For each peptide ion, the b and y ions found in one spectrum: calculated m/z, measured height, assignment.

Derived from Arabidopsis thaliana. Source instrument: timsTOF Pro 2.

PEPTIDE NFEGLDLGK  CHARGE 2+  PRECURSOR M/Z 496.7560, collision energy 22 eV
317.218 / 33 [y3]
391.161 / 43 [b3]
432.245 / 24 [y4]
545.329 / 32 [y5]
561.267 / 28 [b5]
602.351 / 40 [y6]
731.393 / 100 [y7]
878.462 / 11 [y8]

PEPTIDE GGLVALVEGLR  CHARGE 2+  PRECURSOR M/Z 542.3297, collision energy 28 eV
398.240 / 100 [b5]
474.267 / 92 [y4]
511.324 / 88 [b6]
573.336 / 99 [y5]
686.420 / 43 [y6]
757.457 / 94 [y7]
856.525 / 61 [y8]

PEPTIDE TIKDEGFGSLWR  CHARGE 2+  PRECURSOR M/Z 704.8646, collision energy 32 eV
361.198 / 66 [y2]
458.261 / 79 [b4]
561.314 / 74 [y4]
587.304 / 100 [b5]
618.336 / 73 [y5]
822.426 / 56 [y7]
951.468 / 95 [y8]
1066.495 / 50 [y9]

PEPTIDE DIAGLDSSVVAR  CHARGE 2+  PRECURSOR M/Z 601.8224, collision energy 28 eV
229.118 / 46 [b2]
345.224 / 41 [y3]
357.177 / 64 [b4]
444.293 / 47 [y4]
470.261 / 13 [b5]
531.325 / 47 [y5]
618.357 / 33 [y6]
733.384 / 22 [y7]
846.468 / 24 [y8]
903.489 / 100 [y9]
974.527 / 47 [y10]

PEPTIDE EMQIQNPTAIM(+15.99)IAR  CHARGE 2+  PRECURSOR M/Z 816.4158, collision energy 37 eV
502.233 / 83 [b4]
506.276 / 61 [y4]
619.360 / 74 [y5]
690.397 / 36 [y6]
841.387 / 60 [b7]
888.497 / 100 [y8]
1002.540 / 74 [y9]
1126.556 / 53 [b10]
1130.599 / 41 [y10]

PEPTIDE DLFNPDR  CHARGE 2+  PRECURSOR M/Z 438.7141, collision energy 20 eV
229.118 / 33 [b2]
290.146 / 61 [y2]
376.187 / 68 [b3]
387.199 / 67 [y3]
501.242 / 41 [y4]
648.310 / 100 [y5]